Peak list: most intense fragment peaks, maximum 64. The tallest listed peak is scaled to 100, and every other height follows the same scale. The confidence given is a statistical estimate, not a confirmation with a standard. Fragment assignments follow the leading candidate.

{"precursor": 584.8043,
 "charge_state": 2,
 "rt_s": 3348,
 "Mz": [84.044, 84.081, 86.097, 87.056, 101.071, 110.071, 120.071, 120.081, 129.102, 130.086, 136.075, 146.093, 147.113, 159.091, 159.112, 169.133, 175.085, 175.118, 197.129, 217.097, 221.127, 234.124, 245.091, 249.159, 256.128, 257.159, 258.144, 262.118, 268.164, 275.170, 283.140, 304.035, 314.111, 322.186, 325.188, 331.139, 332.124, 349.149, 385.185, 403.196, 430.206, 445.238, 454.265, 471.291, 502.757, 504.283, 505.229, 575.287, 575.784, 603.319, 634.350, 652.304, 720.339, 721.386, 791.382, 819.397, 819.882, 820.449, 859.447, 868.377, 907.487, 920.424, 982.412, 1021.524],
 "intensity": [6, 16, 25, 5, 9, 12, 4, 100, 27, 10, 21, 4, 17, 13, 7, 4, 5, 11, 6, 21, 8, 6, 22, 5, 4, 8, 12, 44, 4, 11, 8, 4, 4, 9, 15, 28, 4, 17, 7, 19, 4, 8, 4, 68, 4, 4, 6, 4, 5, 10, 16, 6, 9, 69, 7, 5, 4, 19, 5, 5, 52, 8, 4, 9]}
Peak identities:
84.04: Imm-Q-17
84.08: Imm-K-17
87.06: Imm-N
101.07: Imm-Q
120.08: Imm-F
129.10: y1-18
130.09: y1-17
136.08: Imm-Y
147.11: y1
169.13: int. PV-28
197.13: int. PV
234.12: a2
245.09: b2-17
257.16: y2-18
258.14: y2-17
262.12: b2
275.17: y2
325.19: int. PVQ
331.14: b3-18
332.12: b3-17
349.15: b3
430.21: b4-18
445.24: y8-18^2
454.27: y4-17
471.29: y4
502.76: y9-17^2
634.35: y5
721.39: y6
820.45: y7
907.49: y8
1021.52: y9
Peptide matches: {"FNSVSYPVQK": 0.99}
Mods: none
Formula: C54H81N13O16
Theoretical neutral mass: 1167.5924 Da
Mass error: +1.4 ppm
Explained intensity: 72%
Protein: LL-diaminopimelate aminotransferase (JAZ07_00125, A0A9E4K995)
Residues: 274-283
Measured neutral mass: 1167.594 Da

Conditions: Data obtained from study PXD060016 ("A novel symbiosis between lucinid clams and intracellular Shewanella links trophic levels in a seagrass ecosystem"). Digestion: trypsin. Instrument: Q Exactive HF (fragmentation by HCD).